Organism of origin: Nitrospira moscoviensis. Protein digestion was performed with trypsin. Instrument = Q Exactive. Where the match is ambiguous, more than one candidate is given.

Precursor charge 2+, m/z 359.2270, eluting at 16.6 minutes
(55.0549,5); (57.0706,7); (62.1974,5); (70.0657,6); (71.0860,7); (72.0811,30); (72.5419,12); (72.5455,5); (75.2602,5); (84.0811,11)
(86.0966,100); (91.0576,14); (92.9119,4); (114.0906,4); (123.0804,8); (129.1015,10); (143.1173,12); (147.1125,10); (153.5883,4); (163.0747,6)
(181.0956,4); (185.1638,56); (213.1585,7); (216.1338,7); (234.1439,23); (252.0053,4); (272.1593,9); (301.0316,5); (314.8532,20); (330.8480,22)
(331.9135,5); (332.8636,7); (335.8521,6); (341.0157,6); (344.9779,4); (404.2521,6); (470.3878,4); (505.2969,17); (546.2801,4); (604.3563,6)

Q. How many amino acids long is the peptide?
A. 7 amino acid residues.

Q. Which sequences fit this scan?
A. {"LVTGLSK": "99%"}

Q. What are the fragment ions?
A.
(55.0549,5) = unknown; (57.0706,7) = unknown; (62.1974,5) = unknown; (70.0657,6) = unknown; (71.0860,7) = unknown; (72.0811,30) = imm. V; (72.5419,12) = unknown; (72.5455,5) = unknown; (75.2602,5) = unknown; (84.0811,11) = imm. K-17
(86.0966,100) = imm. L/I; (91.0576,14) = unknown; (92.9119,4) = unknown; (114.0906,4) = unknown; (123.0804,8) = unknown; (129.1015,10) = y1-18; (143.1173,12) = unknown; (147.1125,10) = y1; (153.5883,4) = unknown; (163.0747,6) = unknown
(181.0956,4) = unknown; (185.1638,56) = a2; (213.1585,7) = b2; (216.1338,7) = y2-18; (234.1439,23) = y2; (252.0053,4) = unknown; (272.1593,9) = internal-TGL; (301.0316,5) = unknown; (314.8532,20) = unknown; (330.8480,22) = unknown
(331.9135,5) = unknown; (332.8636,7) = unknown; (335.8521,6) = unknown; (341.0157,6) = unknown; (344.9779,4) = unknown; (404.2521,6) = y4; (470.3878,4) = unknown; (505.2969,17) = y5; (546.2801,4) = unknown; (604.3563,6) = unknown

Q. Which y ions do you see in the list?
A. y1, y2, y4 and y5.

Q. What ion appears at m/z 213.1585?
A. The peak at m/z 213.1585 is the ion b2, which here means the first 2 residues (LV), charge 1+.

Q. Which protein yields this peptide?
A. Transcriptional regulator, MarR family (NITMOv2_3818, A0A0K2GGW6), residues 16 to 22.